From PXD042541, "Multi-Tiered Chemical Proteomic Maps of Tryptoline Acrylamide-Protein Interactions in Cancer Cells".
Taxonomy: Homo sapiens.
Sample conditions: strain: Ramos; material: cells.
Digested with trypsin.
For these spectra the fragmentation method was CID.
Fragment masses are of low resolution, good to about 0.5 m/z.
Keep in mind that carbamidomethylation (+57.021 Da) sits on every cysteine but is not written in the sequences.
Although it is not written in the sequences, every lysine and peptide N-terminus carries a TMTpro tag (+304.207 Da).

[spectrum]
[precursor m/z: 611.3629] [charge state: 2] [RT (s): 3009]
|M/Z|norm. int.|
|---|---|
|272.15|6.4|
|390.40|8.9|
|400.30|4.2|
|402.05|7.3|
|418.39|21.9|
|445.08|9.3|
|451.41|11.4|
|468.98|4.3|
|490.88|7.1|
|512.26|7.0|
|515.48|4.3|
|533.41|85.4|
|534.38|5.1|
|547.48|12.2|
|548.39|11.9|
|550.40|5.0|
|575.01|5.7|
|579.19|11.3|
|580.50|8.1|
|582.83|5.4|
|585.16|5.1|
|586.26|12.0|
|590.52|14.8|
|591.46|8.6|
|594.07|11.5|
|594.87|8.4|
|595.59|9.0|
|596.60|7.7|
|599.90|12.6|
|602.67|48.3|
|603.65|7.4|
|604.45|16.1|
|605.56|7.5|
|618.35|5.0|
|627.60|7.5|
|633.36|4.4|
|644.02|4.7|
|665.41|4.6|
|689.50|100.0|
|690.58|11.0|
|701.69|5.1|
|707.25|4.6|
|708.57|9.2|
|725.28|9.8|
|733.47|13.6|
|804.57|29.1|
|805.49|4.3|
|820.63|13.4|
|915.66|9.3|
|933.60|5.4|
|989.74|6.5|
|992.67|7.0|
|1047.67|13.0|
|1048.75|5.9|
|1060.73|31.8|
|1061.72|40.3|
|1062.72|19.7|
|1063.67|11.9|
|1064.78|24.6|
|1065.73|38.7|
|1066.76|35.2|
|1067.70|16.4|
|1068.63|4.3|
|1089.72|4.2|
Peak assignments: 272.15 -> y2-NH3, 390.40 -> a1, 418.39 -> b1, 515.48 -> b2-H2O, 533.41 -> b2, 534.38 -> b2 isotope, 602.67 -> precursor-H2O++, 689.50 -> y6, 690.58 -> y6 isotope, 733.47 -> b4, 804.57 -> y7, 805.49 -> y7 isotope, 820.63 -> b5, 915.66 -> b6-H2O, 933.60 -> b6, 1047.67 -> b7, 1048.75 -> b7 isotope
Suggested sequence: IDSLSLNR
Probability: 0.98
PTMs: only the fixed ones; Calculated monoisotopic mass: 1220.7049 Da; Mass error: +5.2 ppm; Bonds covered: 6 of 7; Source protein: Putative protein SNX29P2 (SNX29P2, Q8IUI4); Protein's organism: Homo sapiens; Observed mass: 1220.711 Da